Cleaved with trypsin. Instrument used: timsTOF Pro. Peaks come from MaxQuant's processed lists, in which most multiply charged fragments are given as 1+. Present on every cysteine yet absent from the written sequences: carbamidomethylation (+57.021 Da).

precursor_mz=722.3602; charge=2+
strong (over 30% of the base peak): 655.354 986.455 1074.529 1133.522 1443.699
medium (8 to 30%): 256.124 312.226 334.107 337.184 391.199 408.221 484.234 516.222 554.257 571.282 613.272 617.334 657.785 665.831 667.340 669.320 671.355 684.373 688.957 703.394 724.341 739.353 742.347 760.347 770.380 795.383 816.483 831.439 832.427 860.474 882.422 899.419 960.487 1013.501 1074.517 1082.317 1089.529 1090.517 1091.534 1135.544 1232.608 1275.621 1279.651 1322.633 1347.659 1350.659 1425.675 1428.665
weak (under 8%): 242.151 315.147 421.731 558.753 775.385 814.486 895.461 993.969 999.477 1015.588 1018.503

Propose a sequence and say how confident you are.
PASVEEFLYNFK
Conf.: firm, 99%

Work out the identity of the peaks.
1133.522 [b10-17], 571.282 [y4], 960.487 [y7], 337.184 [b4-18], 613.272 [b6], 484.234 [b5], 1089.529 [y8], 554.257 [y4-17], 391.199 [y3-17], 742.347 [b7-18], 667.340 [y5-17], 760.347 [b7], 408.221 [y3], 831.439 [y6], 1275.621 [y10], 684.373 [y5], 1018.503 [b9-18]

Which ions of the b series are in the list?
b5, b6 and b7.

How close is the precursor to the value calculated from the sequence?
The theoretical m/z is 722.3614, which gives an error of -1.6 ppm.

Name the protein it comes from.
Nipsnap homolog 3A (Nipsnap3a, B1AWZ3), residues 46 to 57.

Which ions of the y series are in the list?
y3, y4, y5, y6, y7, y8 and y10.